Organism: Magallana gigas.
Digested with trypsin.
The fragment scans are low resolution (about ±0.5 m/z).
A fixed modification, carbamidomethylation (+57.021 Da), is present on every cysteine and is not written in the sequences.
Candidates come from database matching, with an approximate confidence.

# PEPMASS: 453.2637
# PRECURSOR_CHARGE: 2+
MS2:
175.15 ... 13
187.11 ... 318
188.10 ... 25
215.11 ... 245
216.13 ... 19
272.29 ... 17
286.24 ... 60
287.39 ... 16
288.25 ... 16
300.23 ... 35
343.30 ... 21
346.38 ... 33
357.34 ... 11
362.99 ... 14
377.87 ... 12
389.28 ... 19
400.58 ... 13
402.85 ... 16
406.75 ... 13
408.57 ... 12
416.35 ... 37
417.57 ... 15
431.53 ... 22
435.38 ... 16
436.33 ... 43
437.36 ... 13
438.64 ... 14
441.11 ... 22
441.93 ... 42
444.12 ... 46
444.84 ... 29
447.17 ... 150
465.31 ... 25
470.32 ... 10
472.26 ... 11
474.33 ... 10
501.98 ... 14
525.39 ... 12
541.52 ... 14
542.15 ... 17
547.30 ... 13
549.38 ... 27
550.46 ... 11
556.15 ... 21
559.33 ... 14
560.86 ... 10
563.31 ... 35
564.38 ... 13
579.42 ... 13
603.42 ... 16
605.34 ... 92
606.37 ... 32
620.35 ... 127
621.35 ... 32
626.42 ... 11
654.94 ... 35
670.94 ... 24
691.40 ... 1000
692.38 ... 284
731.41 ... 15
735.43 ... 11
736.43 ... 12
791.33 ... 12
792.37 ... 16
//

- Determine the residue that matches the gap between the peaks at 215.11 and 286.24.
  Peak-to-peak difference 71.13; matches alanine (A), residue mass 71.04.

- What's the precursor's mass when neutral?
  904.513 Da, the result of (m/z minus 1.00728) times 2.

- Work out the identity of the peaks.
  416.35 is y_3 +QLR, 563.31 is y_4 +F, 620.35 is y_5 +G, 691.40 is y_6 +A, 346.38 is y_6^2, 215.11 is b_2 +TI, 286.24 is b_3 +A, 343.30 is b_4 +G, 187.11 is a_2, 564.38 is y_4 13C, 621.35 is y_5 13C, 692.38 is y_6 13C

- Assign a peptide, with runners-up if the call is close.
  TIAGFQLR - 0.99